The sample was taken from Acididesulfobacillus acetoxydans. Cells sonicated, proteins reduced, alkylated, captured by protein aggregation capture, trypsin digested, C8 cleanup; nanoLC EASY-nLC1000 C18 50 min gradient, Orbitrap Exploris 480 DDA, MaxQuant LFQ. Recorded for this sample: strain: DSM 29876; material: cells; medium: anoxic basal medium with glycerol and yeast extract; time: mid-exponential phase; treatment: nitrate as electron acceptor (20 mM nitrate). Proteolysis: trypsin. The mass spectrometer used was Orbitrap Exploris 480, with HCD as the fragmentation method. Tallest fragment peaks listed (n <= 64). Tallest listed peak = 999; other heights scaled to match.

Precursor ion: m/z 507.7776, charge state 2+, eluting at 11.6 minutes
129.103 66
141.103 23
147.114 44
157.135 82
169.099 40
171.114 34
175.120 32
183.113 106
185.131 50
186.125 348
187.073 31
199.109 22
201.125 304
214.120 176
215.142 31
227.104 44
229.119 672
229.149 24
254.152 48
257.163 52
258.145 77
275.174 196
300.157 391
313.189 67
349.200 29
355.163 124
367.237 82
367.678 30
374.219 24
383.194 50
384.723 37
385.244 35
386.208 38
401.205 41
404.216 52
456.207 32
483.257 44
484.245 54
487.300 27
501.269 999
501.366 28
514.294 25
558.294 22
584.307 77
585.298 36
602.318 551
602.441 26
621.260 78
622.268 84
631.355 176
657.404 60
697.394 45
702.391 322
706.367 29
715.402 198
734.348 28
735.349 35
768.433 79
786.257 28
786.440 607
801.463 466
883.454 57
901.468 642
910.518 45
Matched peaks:
mz,ion
129.10,y1-18
147.11,y1
157.14,int. AL-28
171.11,int. TP-28
185.13,int. AL
187.07,int. DA
199.11,int. TP
201.13,a2
215.14,int. LT
227.10,int. PE
229.12,b2
257.16,y2-18
258.15,y2-17
275.17,y2
300.16,b3
349.20,y6-18(2+)
355.16,int. PEQ
386.21,y3-18
401.21,int. DALT
404.22,y3
483.26,y4-18
484.25,y4-17
501.27,y4
514.29,b5
584.31,y5-18
602.32,y5
697.39,y6-18
715.40,y6
768.43,y7-18
786.44,y7
883.45,y8-18
901.47,y8
Best hit: IDALTPEQK (99%)
Modified residues: none | Intensity explained: 69% | Cleavages seen: 8 of 8 | Protein match: Adenosylhomocysteinase (ahcY, A0A8S0W2Z2) | Residues whose order the peaks leave open: none
Further peaks fit a co-eluting peptide: NVVAGSLAQR (2+, m/z 507.79): y1 175.12, b2 214.12, b3 313.19, y3 374.22, y4 487.30, y6 631.36, y7 702.39, y8 801.46